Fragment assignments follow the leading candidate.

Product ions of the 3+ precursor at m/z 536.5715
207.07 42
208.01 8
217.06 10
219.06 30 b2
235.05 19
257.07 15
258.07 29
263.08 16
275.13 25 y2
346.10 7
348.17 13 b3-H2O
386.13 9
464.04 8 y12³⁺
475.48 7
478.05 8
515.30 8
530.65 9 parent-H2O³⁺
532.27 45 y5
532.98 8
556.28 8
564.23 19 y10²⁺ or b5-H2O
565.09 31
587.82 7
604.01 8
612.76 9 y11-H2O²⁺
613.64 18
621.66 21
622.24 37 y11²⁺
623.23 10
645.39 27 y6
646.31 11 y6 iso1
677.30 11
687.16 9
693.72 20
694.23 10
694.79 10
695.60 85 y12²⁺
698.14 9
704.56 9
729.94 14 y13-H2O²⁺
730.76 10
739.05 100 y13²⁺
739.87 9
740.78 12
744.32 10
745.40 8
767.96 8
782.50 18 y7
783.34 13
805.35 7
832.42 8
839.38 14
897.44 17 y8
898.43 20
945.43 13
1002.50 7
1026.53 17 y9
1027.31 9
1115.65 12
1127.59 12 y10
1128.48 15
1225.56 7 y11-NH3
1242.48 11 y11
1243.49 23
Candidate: MSFDTEDHLGAEQK
Match probability: 0.99
Mods: none; Calculated mass: 1606.6933 Da; Matched intensity: 48%; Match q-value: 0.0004; Peptide ends: one end was not made by the enzyme

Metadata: Sample from Arabidopsis thaliana. Recorded for this sample: genotype: DCS6 overexpression (YFP tag); treatment: immunoprecipitation bait DCS6 (YFP tag). The enzyme used for digestion was trypsin. Fragmentation was carried out by HCD, with Orbitrap Fusion as the instrument. Fragment m/z values are accurate only to about 0.5.